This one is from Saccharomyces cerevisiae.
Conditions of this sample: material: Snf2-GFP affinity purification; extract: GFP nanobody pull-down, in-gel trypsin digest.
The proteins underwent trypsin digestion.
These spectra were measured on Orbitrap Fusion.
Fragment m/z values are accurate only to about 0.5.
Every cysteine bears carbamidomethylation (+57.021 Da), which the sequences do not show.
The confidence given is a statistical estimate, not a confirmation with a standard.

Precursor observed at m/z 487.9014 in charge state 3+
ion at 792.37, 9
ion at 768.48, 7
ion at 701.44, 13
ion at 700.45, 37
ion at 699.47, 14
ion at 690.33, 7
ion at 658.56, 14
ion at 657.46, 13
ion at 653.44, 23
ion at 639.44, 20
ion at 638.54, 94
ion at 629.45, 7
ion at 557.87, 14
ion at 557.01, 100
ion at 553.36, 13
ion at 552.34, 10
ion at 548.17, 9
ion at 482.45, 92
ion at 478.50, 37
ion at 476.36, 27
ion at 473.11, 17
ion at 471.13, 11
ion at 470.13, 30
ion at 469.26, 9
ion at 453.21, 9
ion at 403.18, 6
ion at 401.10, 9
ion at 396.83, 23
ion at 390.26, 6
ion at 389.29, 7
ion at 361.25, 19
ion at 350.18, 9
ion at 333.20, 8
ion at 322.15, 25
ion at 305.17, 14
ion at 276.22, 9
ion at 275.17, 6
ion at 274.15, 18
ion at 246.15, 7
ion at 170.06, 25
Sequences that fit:
1) WYSKEDYETLK, probability 0.99
Modified residues: none
Chemical formula: C68H96N14O22
Matched intensity: 36%
Cleavages seen: 6 of 10
Protein's organism: Saccharomyces cerevisiae
Order not shown by the fragments: S3-E5, Y7-E8, T9-L10
Identified fragments:
y9^2: 557.01
y10^2: 638.54
a2: 322.15
y5: 653.44
y3: 361.25
b10^2: 658.56
b2: 350.18
y6: 768.48
y10-18^2: 629.45